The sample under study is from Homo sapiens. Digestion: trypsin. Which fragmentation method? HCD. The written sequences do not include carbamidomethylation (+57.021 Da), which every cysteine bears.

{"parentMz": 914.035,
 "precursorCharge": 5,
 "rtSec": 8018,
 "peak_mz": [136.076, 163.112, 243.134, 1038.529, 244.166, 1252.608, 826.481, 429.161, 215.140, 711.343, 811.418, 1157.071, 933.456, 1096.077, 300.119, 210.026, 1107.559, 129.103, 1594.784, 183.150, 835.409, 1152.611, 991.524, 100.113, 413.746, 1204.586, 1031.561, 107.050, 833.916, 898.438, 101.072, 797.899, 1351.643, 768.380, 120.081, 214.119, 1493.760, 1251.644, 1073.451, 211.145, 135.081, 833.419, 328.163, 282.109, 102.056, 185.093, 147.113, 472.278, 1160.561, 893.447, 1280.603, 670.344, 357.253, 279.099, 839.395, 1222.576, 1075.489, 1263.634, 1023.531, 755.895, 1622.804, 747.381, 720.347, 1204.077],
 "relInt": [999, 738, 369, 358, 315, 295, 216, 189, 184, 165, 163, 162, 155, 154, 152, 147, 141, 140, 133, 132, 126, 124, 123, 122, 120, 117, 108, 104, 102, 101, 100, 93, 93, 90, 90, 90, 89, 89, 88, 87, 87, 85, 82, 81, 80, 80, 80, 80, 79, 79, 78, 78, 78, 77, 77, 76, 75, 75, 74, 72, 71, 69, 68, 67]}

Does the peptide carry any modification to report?
No.

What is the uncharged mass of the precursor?
Neutral mass = 5 × (m/z − 1.00728) = 4565.139 Da.

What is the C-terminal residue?
Lysine [K].

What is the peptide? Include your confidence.
- IEVEQALAHPYLEQYYDPSDEPIAEAPFKFDMELDDLPK (confidence 0.99)

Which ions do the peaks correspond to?
147.113: y1+; 244.166: y2+; 357.253: y3+; 472.278: y4+; 1075.489: y9+; 1222.576: y10+; 1594.784: y13+; 797.899: y13++; 833.419: y14++; 933.456: y16++; 1038.529: y18++; 1160.561: y20++; 1204.077: y21++; 1252.608: y22++; 835.409: y22+++; 243.134: b2+; 670.344: b6+; 991.524: b9+; 1251.644: b11+; 1493.760: b13+; 747.381: b13++; 811.418: b14++; 129.103: y1-H2O+; 215.140: a2+; 183.150: internal-PI-CO; 185.093: internal-PS; 211.145: internal-PI; 279.099: internal-YD; 282.109: internal-DPS-H2O; 300.119: internal-DPS; 429.161: internal-PSDE; 101.072: imm Q; 102.056: imm E; 120.081: imm F; 136.076: imm Y; 833.916: y14++ isotope; 1204.586: y21++ isotope